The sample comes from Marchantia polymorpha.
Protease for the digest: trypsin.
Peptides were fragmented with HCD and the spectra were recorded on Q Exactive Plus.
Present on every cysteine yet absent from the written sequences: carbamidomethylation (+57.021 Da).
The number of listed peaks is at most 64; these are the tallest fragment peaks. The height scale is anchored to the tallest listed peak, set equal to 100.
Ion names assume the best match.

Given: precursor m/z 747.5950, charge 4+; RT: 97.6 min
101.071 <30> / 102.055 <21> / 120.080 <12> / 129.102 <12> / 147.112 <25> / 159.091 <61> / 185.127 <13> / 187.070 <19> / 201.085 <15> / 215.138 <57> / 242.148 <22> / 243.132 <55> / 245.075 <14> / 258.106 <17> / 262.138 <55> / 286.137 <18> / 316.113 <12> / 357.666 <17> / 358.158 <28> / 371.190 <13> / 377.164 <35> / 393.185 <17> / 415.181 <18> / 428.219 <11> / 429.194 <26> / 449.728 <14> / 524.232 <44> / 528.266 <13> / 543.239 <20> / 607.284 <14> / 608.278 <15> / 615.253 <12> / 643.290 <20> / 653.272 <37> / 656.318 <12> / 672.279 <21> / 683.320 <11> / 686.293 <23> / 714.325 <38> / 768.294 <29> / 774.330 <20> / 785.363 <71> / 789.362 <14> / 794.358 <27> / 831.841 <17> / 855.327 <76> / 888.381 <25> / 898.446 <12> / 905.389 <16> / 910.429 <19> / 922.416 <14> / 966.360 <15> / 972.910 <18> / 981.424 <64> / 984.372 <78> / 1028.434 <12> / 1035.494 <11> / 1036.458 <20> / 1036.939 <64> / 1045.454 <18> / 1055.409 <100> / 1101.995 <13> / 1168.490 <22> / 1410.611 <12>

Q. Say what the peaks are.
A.
* 101.071 = immonium Q
* 102.055 = immonium E
* 120.080 = immonium F
* 129.102 = y1-18
* 147.112 = y1
* 159.091 = immonium W
* 185.127 = internal AI
* 187.070 = internal DA
* 201.085 = internal AE
* 215.138 = a2
* 242.148 = internal IQ
* 243.132 = b2
* 245.075 = internal ED
* 258.106 = internal DAA
* 262.138 = y2
* 286.137 = internal DAV
* 316.113 = internal EDA
* 358.158 = b3
* 371.190 = internal DAAI
* 377.164 = y3
* 415.181 = internal EDAV
* 429.194 = b4
* 524.232 = y4
* 528.266 = b5
* 643.290 = b6
* 653.272 = y5
* 714.325 = b7
* 768.294 = y6
* 774.330 = y13^2+
* 785.363 = b8
* 831.841 = y14^2+
* 855.327 = y7
* 888.381 = y15^2+
* 898.446 = b9
* 910.429 = b16^2+
* 966.360 = y8-18
* 972.910 = y16-17^2+
* 981.424 = y16^2+
* 984.372 = y8
* 1036.939 = y17-17^2+
* 1045.454 = y17^2+
* 1055.409 = y9
* 1101.995 = y18^2+
* 1168.490 = y10

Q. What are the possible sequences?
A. IEDAVDAAIQWLDHNQLAESDEFDDK (near certain)

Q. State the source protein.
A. Uncharacterized protein (AXG93_3506s1130, A0A176VKF2), residues 576 to 601.

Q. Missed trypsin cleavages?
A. No.

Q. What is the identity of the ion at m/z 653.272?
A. The ion at m/z 653.272 is y5, corresponding to the last 5 residues (EFDDK), charge 1+.

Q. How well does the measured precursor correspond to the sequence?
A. The calculated m/z equals 747.5940; accordingly, the error equals +1.4 ppm.